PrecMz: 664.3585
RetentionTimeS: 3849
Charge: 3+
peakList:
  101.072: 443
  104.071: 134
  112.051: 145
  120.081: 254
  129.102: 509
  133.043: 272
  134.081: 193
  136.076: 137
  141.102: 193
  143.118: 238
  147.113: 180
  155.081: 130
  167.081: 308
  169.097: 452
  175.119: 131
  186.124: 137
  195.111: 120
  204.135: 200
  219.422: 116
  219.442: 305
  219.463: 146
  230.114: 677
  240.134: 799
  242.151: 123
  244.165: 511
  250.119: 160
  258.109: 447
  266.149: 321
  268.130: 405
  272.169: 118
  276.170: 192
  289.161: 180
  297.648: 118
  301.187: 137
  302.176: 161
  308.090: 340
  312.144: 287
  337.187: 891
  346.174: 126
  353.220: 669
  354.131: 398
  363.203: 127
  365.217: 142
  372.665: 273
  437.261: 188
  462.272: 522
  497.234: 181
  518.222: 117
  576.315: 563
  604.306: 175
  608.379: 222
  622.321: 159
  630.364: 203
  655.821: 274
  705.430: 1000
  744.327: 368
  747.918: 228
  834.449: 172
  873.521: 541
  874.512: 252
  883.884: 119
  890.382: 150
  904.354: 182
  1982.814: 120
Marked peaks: y7+ at 705.430, PAAP internal at 337.187, PAA internal at 240.134, a2+ at 230.114, y7++ at 353.220, y9+ at 873.521, PPPAV internal at 462.272, y2+ at 244.165, y1-H2O+ at 129.102, b2+ at 258.109, APP internal at 266.149, y16++ at 747.918, y6+ at 608.379, y9++ at 437.261, b5+ at 497.234, y1+ at 147.113, PPAV internal at 365.217, PAPP internal at 363.203
ID: AE[+57.0215]PAAPPAAPSTPAPPPAVPK
Estimated confidence: 0.20
Competing matches: [+57.0215]-AEPAAPPAAPSTPAPPPAVPK (confidence 0.20)
The doubt is over which residue is modified.

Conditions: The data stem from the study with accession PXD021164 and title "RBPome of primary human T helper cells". Species: Homo sapiens. Sample conditions: material: CD4+ T helper cells (TH0 culture); treatment: UV crosslinking; extract: oligo-dT RNA interactome capture eluate, RNase treated. Peptides were produced with trypsin as the protease. Fragmentation: HCD; instrument: Q Exactive HF.